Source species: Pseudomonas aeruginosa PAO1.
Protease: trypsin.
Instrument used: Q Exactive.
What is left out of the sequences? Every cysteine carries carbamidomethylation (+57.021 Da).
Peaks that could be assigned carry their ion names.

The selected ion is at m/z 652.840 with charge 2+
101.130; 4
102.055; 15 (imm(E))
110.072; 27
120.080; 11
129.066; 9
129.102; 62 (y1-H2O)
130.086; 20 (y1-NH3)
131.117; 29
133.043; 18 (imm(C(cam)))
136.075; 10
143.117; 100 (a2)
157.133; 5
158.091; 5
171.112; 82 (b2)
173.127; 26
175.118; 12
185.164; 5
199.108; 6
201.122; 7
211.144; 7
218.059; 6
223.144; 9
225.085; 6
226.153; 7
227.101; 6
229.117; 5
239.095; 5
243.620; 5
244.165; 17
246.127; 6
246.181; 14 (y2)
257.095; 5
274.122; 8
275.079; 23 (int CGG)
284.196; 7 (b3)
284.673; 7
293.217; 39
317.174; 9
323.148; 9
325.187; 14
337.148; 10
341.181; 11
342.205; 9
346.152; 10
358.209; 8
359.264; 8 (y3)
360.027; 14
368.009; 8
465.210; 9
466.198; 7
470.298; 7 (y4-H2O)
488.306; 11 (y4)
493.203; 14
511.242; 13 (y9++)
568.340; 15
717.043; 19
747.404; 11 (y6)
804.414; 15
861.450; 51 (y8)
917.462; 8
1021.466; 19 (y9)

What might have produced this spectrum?
AVLCGGCVELVK (very high, 99%)

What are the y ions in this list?
y2, y3, y4, y6, y8 and y9.

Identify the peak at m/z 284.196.
Ion b3 is the peak at m/z 284.196: the first 3 residues (AVL), charge 1+.

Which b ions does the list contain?
b2 and b3.

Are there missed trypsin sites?
None present.